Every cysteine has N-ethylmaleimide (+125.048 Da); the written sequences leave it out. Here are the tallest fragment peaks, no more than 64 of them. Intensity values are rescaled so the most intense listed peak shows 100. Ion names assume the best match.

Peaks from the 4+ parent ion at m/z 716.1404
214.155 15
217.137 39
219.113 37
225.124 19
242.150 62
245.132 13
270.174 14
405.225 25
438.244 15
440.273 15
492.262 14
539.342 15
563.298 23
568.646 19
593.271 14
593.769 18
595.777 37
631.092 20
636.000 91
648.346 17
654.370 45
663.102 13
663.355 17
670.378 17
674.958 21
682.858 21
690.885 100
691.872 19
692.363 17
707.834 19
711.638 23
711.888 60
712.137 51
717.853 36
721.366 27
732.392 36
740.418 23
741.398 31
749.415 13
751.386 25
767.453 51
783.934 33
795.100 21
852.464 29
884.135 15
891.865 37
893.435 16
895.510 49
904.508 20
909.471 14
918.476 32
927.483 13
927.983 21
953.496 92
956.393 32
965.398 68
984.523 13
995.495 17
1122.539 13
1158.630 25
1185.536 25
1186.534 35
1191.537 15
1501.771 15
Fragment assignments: y3 +HKR at 440.273 | y4 +V at 539.342 | y4 2+ at 270.174 | y5 +D at 654.370 | y6 +L at 767.453 | y7 +Q at 895.510 | y12 2+ at 690.885 | y13 2+ +V at 740.418 | y14 2+ +S at 783.934 | y15 2+ +H at 852.464 | y15 3+ at 568.646 | y20 3+ at 749.415 | y21 3+ +H at 795.100 | y23 4+ +EH at 663.102 | b10 at 1158.630 | b11 2+ +H at 648.346 | b13 2+ +SV at 741.398 | b17 2+ at 927.483 | b12-H2O 2+ at 682.858 | b13-H2O 2+ at 732.392 | b17-H2O 2+ at 918.476 | precursor-H2O 4+ at 711.638 | precursor-NH3 4+ at 711.888 | y23 4+ 13C at 663.355 | precursor-NH3 4+ 13C at 712.137 | b17 2+ 13C at 927.983
Candidates:
1. LVEHHLSTLQHSVPTSSLQLDVHKR (near certain)
Modified residues: none
Intensity explained: 43%
Bonds covered: 13 of 24
Protein match: RE73310p (CG30493;CG30496;l(2)08492, Q7JRC9)
Taxon: Drosophila melanogaster
Precursor neutral mass: 2860.532 Da
Residues the ladder does not order: L1-V2, E3-H4, L6-Q10, P14-S17, H23-R25

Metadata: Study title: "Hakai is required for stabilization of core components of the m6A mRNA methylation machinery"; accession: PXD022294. The origin of the sample is Drosophila melanogaster. Sample conditions: strain: S2R+; material: cells; silac mix: Hakai knockdown (heavy) vs lacZ control knockdown (light), forward. Protease used: trypsin. Setup: Q Exactive Plus, HCD.